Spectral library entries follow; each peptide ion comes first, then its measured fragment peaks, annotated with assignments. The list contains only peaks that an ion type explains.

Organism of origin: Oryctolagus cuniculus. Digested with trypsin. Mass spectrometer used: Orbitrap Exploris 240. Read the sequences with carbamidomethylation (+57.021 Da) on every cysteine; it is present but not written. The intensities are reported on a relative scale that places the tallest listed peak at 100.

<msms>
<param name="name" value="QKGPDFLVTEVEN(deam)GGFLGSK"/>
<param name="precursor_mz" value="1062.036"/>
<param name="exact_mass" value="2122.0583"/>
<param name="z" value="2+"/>
<mz_array>120.081 129.102 130.086 147.113 213.087 234.145 239.150 240.133 257.162 270.108 291.167 314.182 360.155 404.251 417.176 473.241 508.252 509.236 551.320 572.311 608.341 655.322 656.307 665.362 762.381 768.409 769.393 780.390 867.471 868.462 891.421 909.433 1008.500 1053.530 1098.557 1137.547 1220.585 1238.592 1337.662 1440.699 1441.692 1450.742 1597.825 1866.917</mz_array>
<intensity_array>16.7 68.3 7.7 16.4 7.4 17.0 51.0 42.4 7.4 15.1 50.6 11.0 10.3 30.1 10.9 7.1 13.9 26.0 11.3 6.9 15.9 8.4 15.2 100.0 7.7 11.2 22.8 71.0 13.8 18.4 12.0 34.3 27.9 56.7 7.1 21.7 9.2 68.7 40.1 6.8 10.4 18.4 11.6 13.8</intensity_array>
<assignment>"immonium F" "y1-H2O" "y1-NH3" "y1" "internal-PD" "y2" "b2-H2O" "b2-NH3" "b2" "internal-GPD" "y3" "b3" "internal-PDF" "y4" "internal-GPDF" "internal-PDFL" "b5-H2O" "b5-NH3" "y5" "internal-PDFLV" "y6" "b6-H2O" "b6-NH3" "y7" "y8-H2O" "b7-H2O" "b7-NH3" "y8" "b8-H2O" "b8-NH3" "y9-H2O" "y9" "y10" "prec-NH3++" "b10-NH3" "y11" "y12-H2O" "y12" "y13" "b13-H2O" "b13-NH3" "y14" "y15" "y18"</assignment>
</msms>
P(correct): 99%

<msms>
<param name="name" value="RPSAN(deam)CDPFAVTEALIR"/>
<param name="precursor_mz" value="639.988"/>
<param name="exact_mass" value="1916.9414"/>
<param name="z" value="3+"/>
<mz_array>120.081 157.134 175.119 183.113 185.128 199.181 201.123 217.134 227.175 245.130 254.161 298.214 302.135 316.166 401.288 401.662 412.231 450.186 472.325 527.256 559.246 601.367 702.417 784.310 801.485 802.317 872.522 899.368 1019.584 1046.450 1116.655</mz_array>
<intensity_array>44.9 48.6 42.4 7.1 58.6 21.8 15.8 22.6 20.0 8.8 9.4 6.7 8.0 7.5 8.1 10.4 10.2 15.6 28.6 33.5 6.5 27.1 76.6 11.2 49.4 100.0 43.3 12.7 10.4 13.6 8.0</intensity_array>
<assignment>"immonium F" "internal-AL-CO" "y1" "internal-VT-H2O" "internal-AL" "internal-LI-CO" "internal-VT" "internal-PF-CO" "internal-LI" "internal-PF" "b2" "internal-ALI" "internal-TEA" "internal-PFA" "y3" "b7++" "b4" "b8++" "y4" "b5" "b10++" "y5" "y6" "b7-H2O" "y7" "b7" "y8" "b8" "y9" "b9" "y10"</assignment>
</msms>
P(correct): 98%